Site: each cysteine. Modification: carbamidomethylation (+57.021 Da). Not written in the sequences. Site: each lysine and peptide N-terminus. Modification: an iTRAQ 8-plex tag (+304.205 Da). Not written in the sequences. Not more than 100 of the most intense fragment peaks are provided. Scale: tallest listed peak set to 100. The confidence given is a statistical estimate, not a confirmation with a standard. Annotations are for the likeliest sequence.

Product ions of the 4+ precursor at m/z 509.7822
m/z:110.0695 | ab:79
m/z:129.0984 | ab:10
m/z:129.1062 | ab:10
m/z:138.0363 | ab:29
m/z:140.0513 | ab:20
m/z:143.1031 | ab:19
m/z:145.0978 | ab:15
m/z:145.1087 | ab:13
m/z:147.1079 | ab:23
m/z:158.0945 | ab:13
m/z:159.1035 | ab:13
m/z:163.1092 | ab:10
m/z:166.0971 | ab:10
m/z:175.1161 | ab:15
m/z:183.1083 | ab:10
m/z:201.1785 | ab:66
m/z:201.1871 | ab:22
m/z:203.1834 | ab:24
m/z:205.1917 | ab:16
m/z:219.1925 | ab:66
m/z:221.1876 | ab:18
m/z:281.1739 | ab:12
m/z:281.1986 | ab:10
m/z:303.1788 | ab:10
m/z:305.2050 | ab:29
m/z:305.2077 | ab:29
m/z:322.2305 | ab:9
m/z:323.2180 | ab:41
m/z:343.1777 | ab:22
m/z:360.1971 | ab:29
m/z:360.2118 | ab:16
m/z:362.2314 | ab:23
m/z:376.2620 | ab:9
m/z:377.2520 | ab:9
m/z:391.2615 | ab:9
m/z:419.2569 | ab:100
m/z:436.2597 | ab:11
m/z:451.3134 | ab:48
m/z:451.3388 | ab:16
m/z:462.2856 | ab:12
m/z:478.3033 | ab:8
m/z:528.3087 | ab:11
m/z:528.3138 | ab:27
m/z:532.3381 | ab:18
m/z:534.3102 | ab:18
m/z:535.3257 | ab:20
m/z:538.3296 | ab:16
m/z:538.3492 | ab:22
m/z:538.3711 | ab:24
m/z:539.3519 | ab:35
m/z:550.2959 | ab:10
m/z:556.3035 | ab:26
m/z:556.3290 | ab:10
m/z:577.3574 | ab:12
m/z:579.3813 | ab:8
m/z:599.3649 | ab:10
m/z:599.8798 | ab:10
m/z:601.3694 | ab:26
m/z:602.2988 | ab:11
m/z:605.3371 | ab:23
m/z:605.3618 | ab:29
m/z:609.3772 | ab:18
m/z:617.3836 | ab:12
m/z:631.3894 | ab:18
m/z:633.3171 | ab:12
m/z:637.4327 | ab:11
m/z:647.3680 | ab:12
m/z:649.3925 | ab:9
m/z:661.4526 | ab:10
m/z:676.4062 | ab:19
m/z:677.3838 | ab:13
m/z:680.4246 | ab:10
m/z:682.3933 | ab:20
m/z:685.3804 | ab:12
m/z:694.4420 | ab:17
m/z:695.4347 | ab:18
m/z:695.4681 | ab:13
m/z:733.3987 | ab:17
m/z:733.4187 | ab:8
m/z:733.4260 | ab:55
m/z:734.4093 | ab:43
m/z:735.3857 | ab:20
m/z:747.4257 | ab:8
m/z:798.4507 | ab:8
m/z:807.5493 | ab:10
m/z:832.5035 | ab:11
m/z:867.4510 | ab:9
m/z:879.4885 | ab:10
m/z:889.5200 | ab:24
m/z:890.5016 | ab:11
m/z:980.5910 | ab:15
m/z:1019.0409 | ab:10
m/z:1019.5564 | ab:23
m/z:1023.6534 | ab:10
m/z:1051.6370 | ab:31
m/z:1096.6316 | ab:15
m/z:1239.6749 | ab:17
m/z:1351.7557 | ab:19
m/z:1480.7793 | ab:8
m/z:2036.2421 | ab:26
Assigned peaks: y1 +R 175.1161, y4 +AGG 360.1971, y11 1351.7557, y12 +E 1480.7793, b1 +G 362.2314, b2 +G 419.2569, b3 +H 556.3035, b4(2+) +E 343.1777, b5 +L 798.4507, y1-17 158.0945, b6-18 867.4510, a2 391.2615, a3 528.3138, Imm-H 110.0695, whole tag 305.2077
Assignment: GGHELSKSTGNAGGR
Estimated probability: 0.99
Mods: only the fixed ones | Molecular formula: C70[13C]14H142N28[15N]2O28 | Error: -1.1 ppm | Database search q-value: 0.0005 | Residues whose order the peaks leave open: S6-N11, A12-G14

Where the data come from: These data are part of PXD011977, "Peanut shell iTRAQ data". The sample was prepared from Arachis hypogaea. Conditions of this sample: run type: fraction series; material: shell; extract: high-pH reversed-phase peptide fraction; itraq channels: mixed treatment conditions. The sample was digested using trypsin. What were the spectra measured on? TripleTOF 5600.